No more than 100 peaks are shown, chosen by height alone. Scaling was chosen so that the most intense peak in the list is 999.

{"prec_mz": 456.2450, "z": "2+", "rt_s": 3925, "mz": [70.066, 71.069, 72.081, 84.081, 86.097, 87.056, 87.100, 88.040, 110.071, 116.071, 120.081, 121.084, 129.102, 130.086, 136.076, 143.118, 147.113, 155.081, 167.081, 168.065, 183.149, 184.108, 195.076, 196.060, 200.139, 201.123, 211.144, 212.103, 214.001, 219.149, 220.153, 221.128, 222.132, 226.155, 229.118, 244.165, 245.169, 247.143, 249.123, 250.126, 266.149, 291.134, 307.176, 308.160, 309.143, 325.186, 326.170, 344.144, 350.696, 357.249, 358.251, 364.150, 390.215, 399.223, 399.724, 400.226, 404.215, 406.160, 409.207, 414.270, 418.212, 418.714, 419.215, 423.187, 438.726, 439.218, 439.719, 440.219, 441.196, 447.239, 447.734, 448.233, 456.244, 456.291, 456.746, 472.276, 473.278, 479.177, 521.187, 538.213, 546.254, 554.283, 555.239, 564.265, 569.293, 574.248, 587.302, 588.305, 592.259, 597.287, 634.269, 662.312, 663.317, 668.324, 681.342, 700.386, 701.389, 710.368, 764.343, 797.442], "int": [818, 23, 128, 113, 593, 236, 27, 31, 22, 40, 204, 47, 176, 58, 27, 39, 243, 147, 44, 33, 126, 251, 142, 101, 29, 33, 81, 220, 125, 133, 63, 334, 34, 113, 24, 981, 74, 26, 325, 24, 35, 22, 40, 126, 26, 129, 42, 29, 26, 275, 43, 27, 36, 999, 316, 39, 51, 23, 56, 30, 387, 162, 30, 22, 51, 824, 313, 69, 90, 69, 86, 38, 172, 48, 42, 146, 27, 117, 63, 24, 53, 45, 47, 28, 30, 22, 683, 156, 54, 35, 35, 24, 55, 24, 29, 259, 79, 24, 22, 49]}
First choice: NPLDDLPK
Assignment confidence: confident
PTMs: none
Explained intensity: 65%
Bond coverage: 7 of 7
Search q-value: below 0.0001
Measured neutral mass: 910.475 Da
Order not shown by the fragments: none
Peak annotations:
- y7^2, 399.223
- y2, 244.165
- immonium P, 70.066
- y5, 587.302
- immonium L/I, 86.097
- y7^2 M+1, 399.724
- y3, 357.249
- y6, 700.386
- a2, 184.108
- y1, 147.113
- a1, 87.056
- b2, 212.103
- y1-H2O, 129.102
- p^2, 456.244
- y5 M+1, 588.305
- y4, 472.276
- b2-NH3, 195.076
- b3, 325.186
- internal-PL-CO, 183.149
- b3-NH3, 308.160
- y2-H2O, 226.155
- immonium K-NH3, 84.081
- internal-PLDD, 441.196
- p-NH3^2, 447.734
- internal-PL, 211.144
- y6 M+1, 701.389
- y2 M+1, 245.169
- p-H2O^2, 447.239
- y1-NH3, 130.086
- y7, 797.442
- b5, 555.239
- internal-PLDDL, 554.283
- y3 M+1, 358.251
- internal-PLD, 326.170
- p^2 M+1, 456.746
- b3-H2O, 307.176
- y7^2 M+2, 400.226
- p-NH3^2 M+1, 448.233
- y7-H2O^2, 390.215
- internal-LD-CO, 201.123
- immonium D, 88.040
- y5-H2O, 569.293
- internal-LDD, 344.144
- immonium L/I M+1, 87.100
- y4 M+1, 473.278
- y6^2, 350.696
- internal-LD, 229.118
- b5-NH3, 538.213
- b6, 668.324
- immonium P M+1, 71.069
- b4-NH3, 423.187

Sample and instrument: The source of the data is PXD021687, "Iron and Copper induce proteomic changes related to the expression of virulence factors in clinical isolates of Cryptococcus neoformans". The analysed material came from Cryptococcus neoformans VNI. Recorded for this sample: strain: clinical isolate 2807 (VNI); material: cytoplasmic protein extract of yeast cells; medium: minimal medium. Protein cleavage by trypsin. The instrument used was Q Exactive HF.